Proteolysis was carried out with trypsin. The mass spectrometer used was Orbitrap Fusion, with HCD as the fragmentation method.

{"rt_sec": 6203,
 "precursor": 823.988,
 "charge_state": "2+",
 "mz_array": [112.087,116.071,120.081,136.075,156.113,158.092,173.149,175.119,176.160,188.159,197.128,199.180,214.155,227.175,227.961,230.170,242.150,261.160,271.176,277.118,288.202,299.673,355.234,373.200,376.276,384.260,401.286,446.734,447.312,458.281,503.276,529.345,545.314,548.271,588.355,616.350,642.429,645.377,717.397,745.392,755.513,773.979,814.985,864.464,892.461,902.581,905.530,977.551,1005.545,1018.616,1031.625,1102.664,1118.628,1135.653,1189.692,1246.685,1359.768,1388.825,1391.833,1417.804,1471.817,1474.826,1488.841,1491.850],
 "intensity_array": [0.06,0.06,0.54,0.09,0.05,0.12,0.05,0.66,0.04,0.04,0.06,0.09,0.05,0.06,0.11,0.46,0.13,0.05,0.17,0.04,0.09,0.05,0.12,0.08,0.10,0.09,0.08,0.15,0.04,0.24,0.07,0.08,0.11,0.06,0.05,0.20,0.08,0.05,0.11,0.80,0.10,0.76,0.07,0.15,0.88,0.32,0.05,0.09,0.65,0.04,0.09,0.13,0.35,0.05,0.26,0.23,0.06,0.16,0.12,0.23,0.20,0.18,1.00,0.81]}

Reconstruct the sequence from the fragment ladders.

For precursor m/z 823.988 and charge 2+: neutral mass 1645.961 Da.

The y series goes from the C-terminus, and its starting value is water plus a proton (19.018):
y1 175.119: +156.101 = R
y2 288.202: +113.083 = L/I
y3 401.286: +113.084 = L/I
y4 529.345: +128.059 = Q
y5 642.429: +113.084 = L/I
y6 755.513: +113.084 = L/I
y7 902.581: +147.068 = F
y8 1031.625: +129.044 = E
y9 1102.664: +71.039 = A
y10 1189.692: +87.028 = S
Subtracting the last y ion from MH+: 457.28 = tentatively D + L/I, or E + V, after taking off the terminal +229.16, order unknown

We read the b series from the N-terminus, starting from a proton (1.007):
b(n) 458.281: +457.274 = tentatively D + L/I, or E + V, or M + P, after taking off the terminal +229.16, order unknown
b(n) 545.314: +87.033 = S
b(n) 616.350: +71.036 = A
b(n) 745.392: +129.042 = E
b(n) 892.461: +147.069 = F
b(n) 1005.545: +113.084 = L/I
b(n) 1118.628: +113.083 = L/I
b(n) 1246.685: +128.057 = Q
b(n) 1359.768: +113.083 = L/I
Last b ion to MH+ minus water: 269.19 = tentatively L/I + R, order unknown

Result: {457.274}SAEFLLQLLR, incomplete where a mass is shown. Read L as L or I.

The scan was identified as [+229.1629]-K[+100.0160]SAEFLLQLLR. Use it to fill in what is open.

Gap 457.274 -> [+229.1629]-K[+100.0160] (457.274)
The whole peptide comes to 1645.961 Da, against 1645.961 measured.

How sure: 90%
Annotated peaks: 112.09 [immonium R-NH3] | 120.08 [immonium F] | 158.09 [y1-NH3] | 175.12 [y1] | 199.18 [int. LL-CO] | 214.16 [int. LQ-CO] | 227.18 [int. LL] | 230.17 [intact tag] | 242.15 [int. LQ] | 261.16 [int. FL] | 271.18 [y2-NH3] | 277.12 [int. EF] | 288.20 [y2] | 355.23 [int. LLQ] | 384.26 [y3-NH3] | 401.29 [y3] | 446.73 [b5++] | 458.28 [b1] | 503.28 [b6++] | 529.35 [y4] | 545.31 [b2] | 588.36 [a3] | 616.35 [b3] | 642.43 [y5] | 717.40 [a4] | 745.39 [b4] | 755.51 [y6] | 814.99 [precursor-H2O++] | 864.46 [a5] | 892.46 [b5] | 902.58 [y7] | 977.55 [a6] | 1005.55 [b6] | 1031.63 [y8] | 1102.66 [y9] | 1118.63 [b7] | 1189.69 [y10] | 1246.69 [b8] | 1359.77 [b9]